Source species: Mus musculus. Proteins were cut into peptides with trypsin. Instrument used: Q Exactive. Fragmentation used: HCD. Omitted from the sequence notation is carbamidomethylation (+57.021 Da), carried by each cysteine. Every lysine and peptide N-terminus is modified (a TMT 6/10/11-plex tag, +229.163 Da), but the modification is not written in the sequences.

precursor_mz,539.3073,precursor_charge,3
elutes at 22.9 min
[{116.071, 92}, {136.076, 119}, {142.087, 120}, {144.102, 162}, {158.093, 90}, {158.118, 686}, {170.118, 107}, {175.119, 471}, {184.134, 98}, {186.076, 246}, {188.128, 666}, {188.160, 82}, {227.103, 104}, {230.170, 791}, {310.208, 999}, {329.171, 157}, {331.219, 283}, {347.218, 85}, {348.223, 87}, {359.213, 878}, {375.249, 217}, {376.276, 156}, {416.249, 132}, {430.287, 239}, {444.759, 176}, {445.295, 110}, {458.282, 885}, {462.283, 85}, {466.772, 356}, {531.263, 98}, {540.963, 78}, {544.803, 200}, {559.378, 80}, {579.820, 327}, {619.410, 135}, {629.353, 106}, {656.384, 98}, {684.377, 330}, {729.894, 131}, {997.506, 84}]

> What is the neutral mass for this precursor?
1614.900 Da, calculated as (m/z − 1.00728) × 3.

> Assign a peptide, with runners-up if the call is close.
EVPETPDSKR (near certain, 99%)

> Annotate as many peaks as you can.
158.093 y1-17; 175.119 y1; 227.103 internal PE; 230.170 cleaved tag; 310.208 y3^2+; 331.219 a1; 359.213 b1; 416.249 y5^2+; 430.287 a2; 445.295 internal SK; 458.282 b2; 466.772 y6^2+; 579.820 y8^2+; 619.410 y3; 629.353 y9^2+; 656.384 a4; 684.377 b4; 997.506 b7

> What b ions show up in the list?
b1, b2, b4 and b7.